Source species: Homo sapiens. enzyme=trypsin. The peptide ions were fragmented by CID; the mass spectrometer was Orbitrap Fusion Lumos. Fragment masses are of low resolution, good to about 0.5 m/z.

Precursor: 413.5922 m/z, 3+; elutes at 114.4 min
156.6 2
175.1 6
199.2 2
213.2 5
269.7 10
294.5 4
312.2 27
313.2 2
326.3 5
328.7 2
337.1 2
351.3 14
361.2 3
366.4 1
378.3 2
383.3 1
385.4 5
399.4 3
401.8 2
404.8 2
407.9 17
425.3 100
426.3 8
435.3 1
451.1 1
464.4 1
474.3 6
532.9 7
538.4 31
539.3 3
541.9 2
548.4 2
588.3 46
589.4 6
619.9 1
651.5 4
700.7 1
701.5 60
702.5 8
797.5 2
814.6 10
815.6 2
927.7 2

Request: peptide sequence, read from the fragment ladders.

The precursor appears at m/z 413.5922 with charge 3+; its neutral mass is 1237.755 Da.

From a start of water plus a proton (19.018), the y ions read from the C-terminal end:
y1 175.1: +156.1 = R
y2 312.2: +137.1 = H
y3 425.3: +113.1 = L/I
y4 538.4: +113.1 = L/I
y5 651.5: +113.1 = L/I
Final y -> MH+: 587.3 = an open gap

b ladder (N-terminus first), start = proton (1.007):
b1 361.2: +360.2 = M with the terminal +229.16
b2 474.3: +113.1 = L/I
b3 588.3: +114.0 = N
b4 701.5: +113.2 = L/I
b5 814.6: +113.1 = L/I
Interval from the last b ion to the full peptide (MH+ less H2O): 406.2 = an open gap

With a calculated mass of 1237.753 Da, [TMT6plex]-MLNLLIHR is the matched peptide. The masses do not tell L from I, so that choice is not read from the ladders.

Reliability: confident, 99%
Interpreted peaks: 175.1 = y1, 213.2 = y3^2+, 269.7 = y4^2+, 312.2 = y2, 326.3 = y5^2+, 351.3 = b4^2+, 361.2 = b1, 425.3 = y3, 426.3 = y3 13C, 474.3 = b2, 532.9 = b7^2+, 538.4 = y4, 539.3 = y4 13C, 588.3 = b3, 589.4 = b3 13C, 651.5 = y5, 701.5 = b4, 702.5 = b4 13C, 814.6 = b5, 815.6 = b5 13C